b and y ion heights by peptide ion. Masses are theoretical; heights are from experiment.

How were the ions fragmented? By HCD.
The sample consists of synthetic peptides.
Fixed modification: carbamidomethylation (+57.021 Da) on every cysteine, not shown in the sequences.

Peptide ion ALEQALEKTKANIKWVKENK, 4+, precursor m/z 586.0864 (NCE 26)
Mz 185.128 Int 0.250 = b(2)+
Mz 261.156 Int 0.050 = y(2)+
Mz 610.360 Int 0.050 = y(15)+++
Mz 634.039 Int 0.100 = y(16)+++
Mz 676.725 Int 0.200 = y(17)+++
Mz 719.739 Int 1.000 = y(18)+++
Mz 757.434 Int 0.150 = y(19)+++
Mz 803.441 Int 0.050 = y(6)+

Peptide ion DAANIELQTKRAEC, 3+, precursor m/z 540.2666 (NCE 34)
Mz 179.048 Int 0.237 = y(1)+
Mz 187.071 Int 1.000 = b(2)+
Mz 258.108 Int 0.153 = b(3)+
Mz 372.151 Int 0.051 = b(4)+
Mz 382.690 Int 0.017 = y(6)++
Mz 446.719 Int 0.051 = y(7)++
Mz 503.261 Int 0.220 = y(8)++
Mz 535.229 Int 0.068 = y(4)+
Mz 567.782 Int 0.271 = y(9)++
Mz 624.324 Int 0.186 = y(10)++
Mz 663.324 Int 0.051 = y(5)+
Mz 681.346 Int 0.203 = y(11)++
Mz 716.864 Int 0.288 = y(12)++
Mz 764.372 Int 0.119 = y(6)+
Mz 892.431 Int 0.102 = y(7)+
Mz 1005.515 Int 0.034 = y(8)+

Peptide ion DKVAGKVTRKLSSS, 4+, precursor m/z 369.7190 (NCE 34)
Mz 106.050 Int 1.000 = y(1)+
Mz 193.082 Int 0.200 = y(2)+
Mz 244.129 Int 0.380 = b(2)+
Mz 280.114 Int 0.020 = y(3)+
Mz 319.194 Int 0.020 = b(9)+++
Mz 335.873 Int 0.020 = y(9)+++
Mz 339.201 Int 0.070 = y(6)++
Mz 343.198 Int 0.360 = b(3)+
Mz 349.713 Int 0.030 = b(7)++
Mz 354.880 Int 0.040 = y(10)+++
Mz 361.893 Int 0.020 = b(10)+++
Mz 378.559 Int 0.080 = y(11)+++
Mz 389.725 Int 0.130 = y(7)++
Mz 399.587 Int 0.030 = b(11)+++
Mz 411.582 Int 0.120 = y(12)+++
Mz 414.235 Int 0.090 = b(4)+
Mz 428.598 Int 0.060 = b(12)+++
Mz 439.259 Int 0.480 = y(8)++
Mz 454.281 Int 0.040 = y(13)+++
Mz 457.609 Int 0.110 = b(13)+++
Mz 478.288 Int 0.030 = b(9)++
Mz 503.306 Int 0.090 = y(9)++
Mz 531.817 Int 0.280 = y(10)++
Mz 542.335 Int 0.050 = b(10)++
Mz 567.336 Int 0.400 = y(11)++
Mz 598.877 Int 0.020 = b(11)++
Mz 599.351 Int 0.040 = b(6)+
Mz 616.870 Int 0.060 = y(12)++
Mz 677.394 Int 0.020 = y(6)+
Mz 778.442 Int 0.070 = y(7)+
Mz 877.510 Int 0.060 = y(8)+

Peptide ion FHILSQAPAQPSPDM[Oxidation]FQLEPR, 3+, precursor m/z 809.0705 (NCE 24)
Mz 175.119 Int 0.020 = y(1)+
Mz 272.172 Int 0.240 = y(2)+
Mz 285.135 Int 0.070 = b(2)+
Mz 398.219 Int 0.090 = b(3)+
Mz 399.219 Int 0.060 = b(7)++
Mz 401.214 Int 0.090 = y(3)+
Mz 447.745 Int 0.090 = b(8)++
Mz 483.264 Int 0.090 = b(9)++
Mz 511.303 Int 0.070 = b(4)+
Mz 514.298 Int 0.050 = y(4)+
Mz 547.293 Int 0.170 = b(10)++
Mz 574.774 Int 0.410 = y(9)++
Mz 595.819 Int 0.020 = b(11)++
Mz 598.335 Int 0.040 = b(5)+
Mz 618.290 Int 0.020 = y(10)++
Mz 639.336 Int 0.040 = b(12)++
Mz 642.357 Int 0.050 = y(5)+
Mz 666.816 Int 1.000 = y(11)++
Mz 726.393 Int 0.140 = b(6)+
Mz 730.846 Int 0.040 = y(12)++
Mz 789.425 Int 0.030 = y(6)+
Mz 797.430 Int 0.840 = b(7)+
Mz 814.891 Int 0.160 = y(14)++
Mz 850.409 Int 0.030 = y(15)++
Mz 894.483 Int 0.020 = b(8)+
Mz 936.461 Int 0.030 = y(7)+
Mz 965.520 Int 0.170 = b(9)+
Mz 1012.999 Int 0.020 = b(18)++
Mz 1051.488 Int 0.020 = y(8)+
Mz 1077.520 Int 0.020 = b(19)++
Mz 1093.579 Int 0.470 = b(10)+
Mz 1148.541 Int 0.350 = y(9)+
Mz 1235.573 Int 0.050 = y(10)+
Mz 1277.664 Int 0.050 = b(12)+
Mz 1332.625 Int 0.550 = y(11)+

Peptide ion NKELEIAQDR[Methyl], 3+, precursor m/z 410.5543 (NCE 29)
Mz 189.135 Int 0.300 = y(1)+
Mz 243.145 Int 0.100 = b(2)+
Mz 252.132 Int 0.050 = y(4)++
Mz 304.162 Int 0.170 = y(2)+
Mz 307.661 Int 0.010 = b(5)++
Mz 308.674 Int 0.010 = y(5)++
Mz 372.188 Int 0.150 = b(3)+
Mz 432.220 Int 0.670 = y(3)+
Mz 485.272 Int 0.170 = b(4)+
Mz 503.257 Int 1.000 = y(4)+
Mz 558.306 Int 0.040 = y(9)++
Mz 614.314 Int 0.470 = b(5)+
Mz 616.341 Int 0.230 = y(5)+
Mz 727.398 Int 0.110 = b(6)+

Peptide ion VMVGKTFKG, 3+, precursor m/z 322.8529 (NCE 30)
Mz 204.134 Int 0.380 = y(2)+
Mz 231.116 Int 0.250 = b(2)+
Mz 290.676 Int 0.060 = y(5)++
Mz 319.187 Int 0.180 = y(6)++
Mz 351.203 Int 0.270 = y(3)+
Mz 368.721 Int 0.200 = y(7)++
Mz 434.241 Int 0.440 = y(8)++
Mz 452.250 Int 0.400 = y(4)+
Mz 580.345 Int 0.140 = y(5)+
Mz 637.367 Int 1.000 = y(6)+
Mz 736.435 Int 0.260 = y(7)+